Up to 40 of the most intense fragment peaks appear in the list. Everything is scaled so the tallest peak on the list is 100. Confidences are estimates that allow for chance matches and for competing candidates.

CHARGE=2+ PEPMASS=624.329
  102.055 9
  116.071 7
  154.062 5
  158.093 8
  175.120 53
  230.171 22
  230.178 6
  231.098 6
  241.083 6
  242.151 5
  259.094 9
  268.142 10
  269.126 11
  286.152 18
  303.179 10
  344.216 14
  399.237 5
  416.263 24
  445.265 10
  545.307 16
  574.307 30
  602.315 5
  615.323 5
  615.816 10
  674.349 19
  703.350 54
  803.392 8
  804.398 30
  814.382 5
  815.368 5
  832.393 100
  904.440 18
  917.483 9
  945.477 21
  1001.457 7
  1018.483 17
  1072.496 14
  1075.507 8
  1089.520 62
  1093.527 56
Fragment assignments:
  175.120 y1 +R
  303.179 y2 +Q
  416.263 y3 +I
  545.307 y4 +E
  674.349 y5 +E
  803.392 y6 +E
  904.440 y7 +T
  344.216 b1 +(tmt)-N
  445.265 b2 +T
  574.307 b3 +E
  703.350 b4 +E
  832.393 b5 +E
  945.477 b6 +I
  158.093 y1-17
  286.152 y2-17
  399.237 y3-17
  814.382 b5-18
  815.368 b5-17
  804.398 a5
  917.483 a6
  615.323 parent-18^2+
  615.816 parent-17^2+
  231.098 int. TE
  241.083 int. EE-18
  242.151 int. IQ
  259.094 int. EE
  102.055 immonium E
  230.171 tag ion
Likeliest peptide: (tmt)-NTEEEIQR (99%)
Monoisotopic mass: 1246.6356 Da
Explained intensity: 72%
Backbone bonds with an ion: 7 of 7
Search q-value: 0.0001
Protein: Formiminotransferase-cyclodeaminase (Dhaf_0556, B8FUX7)
Taxon: Desulfitobacterium hafniense
Neutral mass: 1246.643 Da
Residues whose order the peaks leave open: none

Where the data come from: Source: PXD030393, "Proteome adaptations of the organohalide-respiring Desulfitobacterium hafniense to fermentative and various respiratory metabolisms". Origin (species): Desulfitobacterium hafniense DCB-2. Recorded for this sample: strain: DCB-2; material: cells; extract: OFF-Gel peptide fraction; fraction: 01. Proteolysis: trypsin. Note that the data were acquired on Orbitrap Fusion Lumos with HCD fragmentation.